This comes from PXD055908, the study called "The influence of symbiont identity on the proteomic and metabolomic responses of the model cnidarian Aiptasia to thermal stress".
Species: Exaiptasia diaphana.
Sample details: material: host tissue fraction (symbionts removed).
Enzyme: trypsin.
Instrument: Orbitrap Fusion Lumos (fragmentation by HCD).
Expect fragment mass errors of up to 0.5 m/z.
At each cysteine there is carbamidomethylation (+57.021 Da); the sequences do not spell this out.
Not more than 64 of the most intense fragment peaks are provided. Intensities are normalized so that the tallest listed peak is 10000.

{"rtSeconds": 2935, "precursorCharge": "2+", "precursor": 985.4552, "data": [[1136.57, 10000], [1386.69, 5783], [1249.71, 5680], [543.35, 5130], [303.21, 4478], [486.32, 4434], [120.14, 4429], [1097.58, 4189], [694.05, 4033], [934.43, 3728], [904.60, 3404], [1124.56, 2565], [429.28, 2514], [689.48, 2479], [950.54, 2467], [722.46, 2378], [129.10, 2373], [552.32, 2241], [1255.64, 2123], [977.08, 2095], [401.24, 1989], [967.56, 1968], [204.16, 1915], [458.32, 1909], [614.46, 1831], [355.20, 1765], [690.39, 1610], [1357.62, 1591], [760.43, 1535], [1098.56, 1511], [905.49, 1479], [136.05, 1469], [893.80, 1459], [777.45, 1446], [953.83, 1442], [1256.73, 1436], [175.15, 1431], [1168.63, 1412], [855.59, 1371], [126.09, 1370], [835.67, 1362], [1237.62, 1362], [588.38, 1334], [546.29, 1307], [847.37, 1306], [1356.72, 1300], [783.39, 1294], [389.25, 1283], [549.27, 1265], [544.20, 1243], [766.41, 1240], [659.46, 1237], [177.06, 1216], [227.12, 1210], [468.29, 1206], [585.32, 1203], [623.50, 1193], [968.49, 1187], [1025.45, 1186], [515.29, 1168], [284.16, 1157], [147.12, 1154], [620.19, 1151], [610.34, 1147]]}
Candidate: [Gln->pyro-Glu]-QLGFGGATSAYSSAHYGQGK 99%
Modifications: cyclisation to pyroglutamate on the N-terminus
Precursor error: -0.4 ppm
Backbone bonds with an ion: 15 of 19
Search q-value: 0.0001
From protein: Uncharacterized protein (A0A913WQJ2)
Protein's organism: Exaiptasia diaphana
Observed mass: 1968.896 Da
Fragment matches: 120.14 = Imm-F; 129.10 = y1-H2O; 136.05 = Imm-Y; 147.12 = y1; 204.16 = y2; 389.25 = y4; 401.24 = a4; 429.28 = b4; 458.32 = a5; 468.29 = b5-H2O; 486.32 = b5; 515.29 = a6; 543.35 = b6; 544.20 = b6 iso1; 549.27 = y10(2+); 552.32 = y5; 614.46 = b7; 689.48 = y6; 760.43 = y7; 847.37 = y8; 934.43 = y9; 1097.58 = y10; 1098.56 = y10 iso1; 1168.63 = y11; 1237.62 = y12-H2O; 1255.64 = y12; 1256.73 = y12 iso1; 1356.72 = y13